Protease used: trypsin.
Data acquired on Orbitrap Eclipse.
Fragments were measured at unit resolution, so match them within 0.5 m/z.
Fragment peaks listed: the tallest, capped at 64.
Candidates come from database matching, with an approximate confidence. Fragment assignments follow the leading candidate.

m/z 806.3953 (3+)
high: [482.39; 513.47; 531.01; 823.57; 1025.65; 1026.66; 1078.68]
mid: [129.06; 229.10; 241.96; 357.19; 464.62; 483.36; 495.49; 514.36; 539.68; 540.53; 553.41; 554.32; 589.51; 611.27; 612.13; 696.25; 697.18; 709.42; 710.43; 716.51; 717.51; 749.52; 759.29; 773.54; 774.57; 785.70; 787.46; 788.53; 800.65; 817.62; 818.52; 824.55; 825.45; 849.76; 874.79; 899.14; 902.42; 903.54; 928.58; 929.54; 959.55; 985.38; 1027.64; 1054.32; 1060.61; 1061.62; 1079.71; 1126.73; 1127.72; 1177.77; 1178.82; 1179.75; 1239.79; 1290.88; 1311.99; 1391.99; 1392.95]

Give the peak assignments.
482.39 → y4
531.01 → y10^2
800.65 → parent-H2O^3
716.51 → y6
553.41 → y5
959.55 → y9
357.19 → b4
483.36 → y4 isotope
787.46 → y7
241.96 → y4^2
129.06 → b2
717.51 → y6 isotope
817.62 → y15^2
554.32 → y5 isotope
1060.61 → y10
874.79 → y16^2
902.42 → y8
749.52 → b15-H2O^2

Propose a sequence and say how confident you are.
AGIDIVTNPEAM(+15.99)ETGDAYAPPIR (0.99)

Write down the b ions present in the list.
b2 and b4.